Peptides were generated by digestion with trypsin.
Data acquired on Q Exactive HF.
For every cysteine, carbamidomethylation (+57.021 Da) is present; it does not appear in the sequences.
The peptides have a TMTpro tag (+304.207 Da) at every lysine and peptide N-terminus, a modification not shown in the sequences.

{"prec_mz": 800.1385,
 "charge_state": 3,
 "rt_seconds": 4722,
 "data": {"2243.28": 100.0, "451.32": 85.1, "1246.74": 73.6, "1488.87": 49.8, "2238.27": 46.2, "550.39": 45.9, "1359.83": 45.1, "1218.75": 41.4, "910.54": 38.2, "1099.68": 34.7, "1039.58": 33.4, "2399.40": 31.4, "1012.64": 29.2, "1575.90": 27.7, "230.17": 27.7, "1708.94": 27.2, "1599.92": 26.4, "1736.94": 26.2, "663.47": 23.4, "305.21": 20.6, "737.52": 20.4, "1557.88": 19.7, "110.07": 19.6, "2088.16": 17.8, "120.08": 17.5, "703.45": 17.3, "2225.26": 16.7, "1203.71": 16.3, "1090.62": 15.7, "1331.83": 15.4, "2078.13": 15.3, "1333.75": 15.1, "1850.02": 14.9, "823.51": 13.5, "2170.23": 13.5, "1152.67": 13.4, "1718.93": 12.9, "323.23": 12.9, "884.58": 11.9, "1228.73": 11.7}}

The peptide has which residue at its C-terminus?
Lysine, symbol K.

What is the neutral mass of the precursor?
2397.394 Da, calculated as (m/z − 1.00728) × 3.

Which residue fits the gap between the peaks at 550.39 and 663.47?
A gap of 113.08 fits leucine or isoleucine (L/I), residue mass 113.08.

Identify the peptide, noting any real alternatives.
KFQSFIESCLVK (confidence 0.99)

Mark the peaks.
F immonium 120.08
intact tag 305.21
y1+ 451.32
y2+ 550.39
y3+ 663.47
b1+ 737.52
y4+ 823.51
b2+ 884.58
y5+ 910.54
b3+ 1012.64
y6+ 1039.58
b4+ 1099.68
y7+ 1152.67
a5+ 1218.75
b5-H2O+ 1228.73
b5+ 1246.74
a6+ 1331.83
b6+ 1359.83
b7+ 1488.87
b8-H2O+ 1557.88
b8+ 1575.90